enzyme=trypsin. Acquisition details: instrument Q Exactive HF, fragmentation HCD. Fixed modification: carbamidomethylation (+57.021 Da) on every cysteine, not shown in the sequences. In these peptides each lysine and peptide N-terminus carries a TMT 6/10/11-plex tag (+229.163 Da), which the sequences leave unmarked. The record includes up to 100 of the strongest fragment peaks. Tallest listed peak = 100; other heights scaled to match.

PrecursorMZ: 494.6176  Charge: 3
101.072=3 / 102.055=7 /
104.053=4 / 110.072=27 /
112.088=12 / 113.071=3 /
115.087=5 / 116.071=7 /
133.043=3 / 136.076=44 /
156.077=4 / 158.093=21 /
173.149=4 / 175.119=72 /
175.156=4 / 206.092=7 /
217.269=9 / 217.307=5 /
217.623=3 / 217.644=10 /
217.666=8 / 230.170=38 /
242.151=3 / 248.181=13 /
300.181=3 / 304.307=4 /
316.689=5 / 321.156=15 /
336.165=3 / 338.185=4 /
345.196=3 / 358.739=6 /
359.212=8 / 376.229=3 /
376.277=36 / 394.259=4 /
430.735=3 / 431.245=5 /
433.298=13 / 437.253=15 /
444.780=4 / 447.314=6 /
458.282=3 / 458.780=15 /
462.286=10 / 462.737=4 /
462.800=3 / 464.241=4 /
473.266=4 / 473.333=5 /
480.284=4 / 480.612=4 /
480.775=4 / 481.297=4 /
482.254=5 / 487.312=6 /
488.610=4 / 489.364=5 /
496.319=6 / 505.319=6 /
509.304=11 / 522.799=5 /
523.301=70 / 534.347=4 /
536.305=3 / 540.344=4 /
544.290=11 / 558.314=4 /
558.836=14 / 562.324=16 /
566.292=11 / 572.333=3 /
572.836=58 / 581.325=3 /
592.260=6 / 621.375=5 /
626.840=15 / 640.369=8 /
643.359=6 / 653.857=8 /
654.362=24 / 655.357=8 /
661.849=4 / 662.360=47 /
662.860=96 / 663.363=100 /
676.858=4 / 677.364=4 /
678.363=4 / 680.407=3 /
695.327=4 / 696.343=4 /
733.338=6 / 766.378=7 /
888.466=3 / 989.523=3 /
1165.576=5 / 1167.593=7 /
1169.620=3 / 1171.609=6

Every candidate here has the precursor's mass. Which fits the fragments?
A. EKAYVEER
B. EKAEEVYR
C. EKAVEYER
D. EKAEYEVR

Option B.

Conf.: 0.99
Identified fragments:
102.055	immonium E
112.088	immonium R-NH3
136.076	immonium Y
158.093	y1-NH3
175.119	y1
230.170	intact tag
321.156	y2-NH3
338.185	y2
358.739	b2^2
359.212	b1
394.259	b3^2
437.253	y3
458.780	b4^2
488.610	parent-H2O^3
523.301	b5^2
562.324	y7^2
566.292	y4
572.836	b6^2
654.362	b7^2
695.327	y5
766.378	y6